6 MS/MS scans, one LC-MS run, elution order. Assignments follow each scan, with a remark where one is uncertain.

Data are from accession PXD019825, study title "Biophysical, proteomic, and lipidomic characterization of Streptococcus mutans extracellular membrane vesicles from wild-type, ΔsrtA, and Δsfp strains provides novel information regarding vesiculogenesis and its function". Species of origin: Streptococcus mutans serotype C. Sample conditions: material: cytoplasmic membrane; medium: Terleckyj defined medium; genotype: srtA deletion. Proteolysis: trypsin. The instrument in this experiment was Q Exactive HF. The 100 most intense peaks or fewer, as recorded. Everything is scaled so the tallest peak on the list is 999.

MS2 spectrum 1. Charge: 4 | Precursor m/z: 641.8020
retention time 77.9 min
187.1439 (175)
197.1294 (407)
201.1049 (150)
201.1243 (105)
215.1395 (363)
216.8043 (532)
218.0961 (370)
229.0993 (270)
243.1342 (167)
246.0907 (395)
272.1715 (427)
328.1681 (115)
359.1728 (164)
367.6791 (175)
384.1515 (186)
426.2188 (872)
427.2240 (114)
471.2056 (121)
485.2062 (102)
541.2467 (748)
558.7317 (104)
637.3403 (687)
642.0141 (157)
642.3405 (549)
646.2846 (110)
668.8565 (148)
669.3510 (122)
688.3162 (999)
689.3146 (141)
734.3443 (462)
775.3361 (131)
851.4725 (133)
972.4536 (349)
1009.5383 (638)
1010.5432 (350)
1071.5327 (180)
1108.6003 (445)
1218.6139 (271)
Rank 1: LTYPNGDVYEGHFVNGIFN[+0.9840]GHGR
Confidence: 0.90
Modified residues: deamidation on N19
Bonds covered: 7 of 22
Source protein: MORN repeat protein (IGS65_007980, A0AAX1K1H2)
Species: Streptococcus mutans
Peak assignments: 187.1439 (a2); 197.1294 (b2-18); 215.1395 (b2); 384.1515 (PNGD internal); 426.2188 (y4); 427.2240 (y4 isotope); 541.2467 (y5); 646.2846 (PNGDVY internal); 688.3162 (y6); 689.3146 (y6 isotope); 972.4536 (y9); 1071.5327 (y10); 1218.6139 (y11)

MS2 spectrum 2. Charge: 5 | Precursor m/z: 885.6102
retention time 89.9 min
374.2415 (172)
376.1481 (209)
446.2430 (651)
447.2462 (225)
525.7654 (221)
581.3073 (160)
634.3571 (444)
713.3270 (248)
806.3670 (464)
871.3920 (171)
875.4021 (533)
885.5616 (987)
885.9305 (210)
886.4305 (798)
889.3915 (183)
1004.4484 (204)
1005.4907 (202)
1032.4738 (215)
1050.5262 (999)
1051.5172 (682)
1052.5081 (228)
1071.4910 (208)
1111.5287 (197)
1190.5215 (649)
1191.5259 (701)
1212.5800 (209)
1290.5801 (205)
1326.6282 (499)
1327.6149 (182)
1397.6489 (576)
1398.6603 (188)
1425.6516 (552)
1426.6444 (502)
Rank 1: QKHATEDILQQYNTDNYTASDFTQANPYDPKEDTWFK as its M+1 isotope
Confidence: 0.30
Other contenders: QKHATEDILQQYNTDNYTASDFTQAN[+0.9840]PYDPKEDTWFK 0.10; QKHATEDILQQYN[+0.9840]TDNYTASDFTQANPYDPKEDTWFK 0.05; QKHATEDILQQYNTDN[+0.9840]YTASDFTQANPYDPKEDTWFK 0.05; anything else 0.50
The extra dalton could be deamidation or an isotope peak.
Peak assignments, taking the likeliest candidate: 376.1481 (PYD internal); 525.7654 (y8^2+); 581.3073 (y4); 713.3270 (y11^2+); 1032.4738 (b27^3+); 1050.5262 (y8); 1425.6516 (y11); 1426.6444 (y11 isotope)

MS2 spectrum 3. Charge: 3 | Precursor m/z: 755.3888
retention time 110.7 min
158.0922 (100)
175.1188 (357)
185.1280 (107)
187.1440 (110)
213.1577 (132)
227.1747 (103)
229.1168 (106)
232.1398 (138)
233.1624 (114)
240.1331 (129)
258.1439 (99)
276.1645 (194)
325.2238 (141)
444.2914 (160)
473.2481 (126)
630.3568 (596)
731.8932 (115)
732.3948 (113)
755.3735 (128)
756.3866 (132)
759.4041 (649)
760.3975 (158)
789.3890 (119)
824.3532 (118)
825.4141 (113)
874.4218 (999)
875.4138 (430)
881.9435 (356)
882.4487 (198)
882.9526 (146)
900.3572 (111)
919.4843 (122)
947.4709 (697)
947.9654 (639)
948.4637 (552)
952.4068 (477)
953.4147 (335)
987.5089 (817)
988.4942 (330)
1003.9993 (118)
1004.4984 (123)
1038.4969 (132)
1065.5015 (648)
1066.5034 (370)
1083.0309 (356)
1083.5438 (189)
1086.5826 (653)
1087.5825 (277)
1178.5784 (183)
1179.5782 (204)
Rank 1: VGTIMNADQIIVLDEGEIVGR with a sodium ion in place of a proton (+21.982 Da); the site is not settled
Confidence: 0.90
Source protein: ABC transporter ATP-binding protein (IGS65_003645, A0AAX1K576)
Species: Streptococcus mutans
Peak assignments: 158.0922 (y1-17); 175.1188 (y1); 213.1577 (IV internal); 227.1747 (II internal); 229.1168 (LD internal); 232.1398 (y2); 240.1331 (b3-18); 258.1439 (b3); 444.2914 (y4); 630.3568 (y6); 759.4041 (y7); 824.3532 (b8); 874.4218 (y8); 881.9435 (y16^2+); 882.4487 (y16^2+ isotope); 882.9526 (y16^2+ 2nd isotope); 947.4709 (y17^2+); 947.9654 (y17^2+ isotope); 948.4637 (y17^2+ 2nd isotope); 952.4068 (b9); 953.4147 (b9 isotope); 987.5089 (y9); 1003.9993 (y18^2+); 1004.4984 (y18^2+ isotope); 1065.5015 (b10); 1066.5034 (b10 isotope); 1083.0309 (y20^2+); 1086.5826 (y10); 1087.5825 (y10 isotope); 1178.5784 (b11); 1179.5782 (b11 isotope)

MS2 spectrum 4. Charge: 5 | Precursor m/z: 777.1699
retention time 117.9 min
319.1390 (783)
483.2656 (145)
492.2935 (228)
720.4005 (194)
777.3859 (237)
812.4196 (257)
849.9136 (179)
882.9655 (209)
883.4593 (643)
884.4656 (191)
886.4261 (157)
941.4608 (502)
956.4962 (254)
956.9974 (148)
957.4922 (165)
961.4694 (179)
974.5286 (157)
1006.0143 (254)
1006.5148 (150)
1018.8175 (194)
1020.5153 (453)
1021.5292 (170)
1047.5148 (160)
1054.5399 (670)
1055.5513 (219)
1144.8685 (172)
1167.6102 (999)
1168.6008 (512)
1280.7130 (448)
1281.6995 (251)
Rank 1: VMSMYTDPNHIRVEDPGQIEGN[+0.9840]MVFHYLDIFGR
Confidence: 0.40
Other contenders: VMSMYTDPNHIRVEDPGQIEGNMVFHYLDIFGR as its M+1 isotope 0.25; VMSMYTDPNHIRVEDPGQ[+0.9840]IEGNMVFHYLDIFGR 0.10; anything else 0.25
Peak assignments, taking the likeliest candidate: 492.2935 (y4); 720.4005 (y6); 849.9136 (y14^2+); 883.4593 (y7); 884.4656 (y7 isotope); 961.4694 (y16-18^2+); 1018.8175 (y26^3+); 1020.5153 (y8); 1047.5148 (y18^2+); 1167.6102 (y9)

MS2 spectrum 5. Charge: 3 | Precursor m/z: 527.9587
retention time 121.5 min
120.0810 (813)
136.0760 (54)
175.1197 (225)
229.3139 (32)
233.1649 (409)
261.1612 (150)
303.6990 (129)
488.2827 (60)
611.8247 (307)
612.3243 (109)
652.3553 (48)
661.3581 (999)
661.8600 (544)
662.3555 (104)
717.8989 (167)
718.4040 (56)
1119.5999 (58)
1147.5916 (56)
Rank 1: FLVAQALLSELAER, carrying a sodium ion in place of a proton (+21.982 Da) at an undetermined site
Confidence: 0.40
Other contenders: anything else 0.60
Peak assignments: 120.0810 (imm. F); 175.1197 (y1); 233.1649 (a2); 261.1612 (b2); 488.2827 (y4); 611.8247 (y11^2+); 612.3243 (y11^2+ isotope); 652.3553 (y12-18^2+); 661.3581 (y12^2+); 661.8600 (y12^2+ isotope); 662.3555 (y12^2+ 2nd isotope); 717.8989 (y13^2+); 718.4040 (y13^2+ isotope)

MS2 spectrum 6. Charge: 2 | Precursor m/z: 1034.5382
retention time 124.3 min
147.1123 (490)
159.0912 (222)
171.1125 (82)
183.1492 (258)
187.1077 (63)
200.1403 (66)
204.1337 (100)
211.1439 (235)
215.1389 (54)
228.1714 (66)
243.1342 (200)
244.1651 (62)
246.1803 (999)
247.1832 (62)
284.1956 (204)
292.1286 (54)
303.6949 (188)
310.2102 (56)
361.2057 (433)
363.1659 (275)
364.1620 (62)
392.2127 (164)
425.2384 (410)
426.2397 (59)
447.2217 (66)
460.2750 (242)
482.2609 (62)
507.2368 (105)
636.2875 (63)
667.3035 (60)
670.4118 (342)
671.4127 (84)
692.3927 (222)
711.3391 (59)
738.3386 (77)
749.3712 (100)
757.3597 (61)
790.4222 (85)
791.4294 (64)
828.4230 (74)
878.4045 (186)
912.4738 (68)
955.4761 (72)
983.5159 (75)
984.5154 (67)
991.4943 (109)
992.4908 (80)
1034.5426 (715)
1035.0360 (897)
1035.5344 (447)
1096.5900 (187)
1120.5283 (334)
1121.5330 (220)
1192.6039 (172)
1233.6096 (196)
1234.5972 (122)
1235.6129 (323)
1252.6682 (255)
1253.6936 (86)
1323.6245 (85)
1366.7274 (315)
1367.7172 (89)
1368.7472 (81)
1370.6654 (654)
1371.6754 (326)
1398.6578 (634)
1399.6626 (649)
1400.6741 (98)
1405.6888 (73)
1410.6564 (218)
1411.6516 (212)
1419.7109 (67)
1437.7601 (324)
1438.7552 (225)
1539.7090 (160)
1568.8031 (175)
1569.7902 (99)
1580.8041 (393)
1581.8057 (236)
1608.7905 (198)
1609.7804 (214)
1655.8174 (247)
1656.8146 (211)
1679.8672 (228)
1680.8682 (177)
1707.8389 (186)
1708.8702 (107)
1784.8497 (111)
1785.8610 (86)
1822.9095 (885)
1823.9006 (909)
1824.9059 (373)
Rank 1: no peptide assigned